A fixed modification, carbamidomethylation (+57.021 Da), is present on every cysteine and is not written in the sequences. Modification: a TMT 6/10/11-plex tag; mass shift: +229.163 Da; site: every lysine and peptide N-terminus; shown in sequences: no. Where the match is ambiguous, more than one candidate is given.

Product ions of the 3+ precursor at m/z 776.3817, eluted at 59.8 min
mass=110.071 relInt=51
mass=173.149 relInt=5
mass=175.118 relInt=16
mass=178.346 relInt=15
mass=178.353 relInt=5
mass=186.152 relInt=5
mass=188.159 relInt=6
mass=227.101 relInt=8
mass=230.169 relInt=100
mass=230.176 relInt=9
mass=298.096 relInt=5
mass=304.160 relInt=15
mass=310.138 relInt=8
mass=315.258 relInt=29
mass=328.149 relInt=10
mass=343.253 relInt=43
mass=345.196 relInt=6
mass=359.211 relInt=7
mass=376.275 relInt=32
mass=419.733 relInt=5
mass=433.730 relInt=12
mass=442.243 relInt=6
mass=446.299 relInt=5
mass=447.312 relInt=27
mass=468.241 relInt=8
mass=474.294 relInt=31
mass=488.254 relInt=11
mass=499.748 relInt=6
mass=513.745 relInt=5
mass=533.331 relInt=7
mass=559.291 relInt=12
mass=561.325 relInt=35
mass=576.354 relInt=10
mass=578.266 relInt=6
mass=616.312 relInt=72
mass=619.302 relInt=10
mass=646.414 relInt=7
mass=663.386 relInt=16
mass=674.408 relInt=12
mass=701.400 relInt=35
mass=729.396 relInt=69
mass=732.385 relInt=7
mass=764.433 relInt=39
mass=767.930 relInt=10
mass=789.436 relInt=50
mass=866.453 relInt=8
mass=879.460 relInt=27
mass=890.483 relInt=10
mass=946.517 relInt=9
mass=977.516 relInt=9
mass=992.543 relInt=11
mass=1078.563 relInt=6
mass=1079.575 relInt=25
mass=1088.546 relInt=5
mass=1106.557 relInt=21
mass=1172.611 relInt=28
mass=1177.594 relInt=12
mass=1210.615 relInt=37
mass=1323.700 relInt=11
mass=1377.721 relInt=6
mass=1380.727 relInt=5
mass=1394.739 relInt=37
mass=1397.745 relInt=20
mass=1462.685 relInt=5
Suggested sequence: EEAGLHCEPETLLSVEER
Estimated confidence: 99%
Mods: only the fixed ones | Elemental formula: C95[13C]4H160N25[15N]O36S | Theoretical neutral mass: 2326.1314 Da | Mass error: -3.5 ppm | Intensity explained: 42% | Backbone bonds with an ion: 13 of 17 | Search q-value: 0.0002 | Species: Homo sapiens | Precursor neutral mass: 2326.123 Da
Ion assignments:
175.12 y1 +R
304.16 y2 +E
619.30 y5 +SVE
732.39 y6 +L
946.52 y8 +TL
1172.61 y10 +PE
359.21 b1 +E
488.25 b2 +E
559.29 b3 +A
616.31 b4 +G
729.40 b5 +L
866.45 b6 +H
433.73 b6 2+
513.75 b7 2+ +C
578.27 b8 2+ +E
701.40 a5
310.14 int PET-H2O
328.15 int PET
110.07 imm. H
230.17 cleaved tag
Further peaks fit a co-eluting peptide: IMSIDTSEAK/2 at m/z 776.93, with y1 376.28, y2 447.31, b2 474.29, b3 561.33, y3 576.35, y4 663.39, b4 674.41, y5 764.43, b5 789.44, y6 879.46, b6 890.48, b7 977.52, y7 992.54, y8 1079.58, b8 1106.56, b9 1177.59, y9 1210.62

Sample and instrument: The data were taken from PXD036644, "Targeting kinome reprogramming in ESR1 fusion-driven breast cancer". The study covers Homo sapiens and Mus musculus. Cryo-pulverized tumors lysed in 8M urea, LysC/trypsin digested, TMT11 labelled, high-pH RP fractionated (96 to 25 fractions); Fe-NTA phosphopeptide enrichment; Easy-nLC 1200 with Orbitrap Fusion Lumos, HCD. Digestion enzyme: trypsin. The data were collected using HCD fragmentation.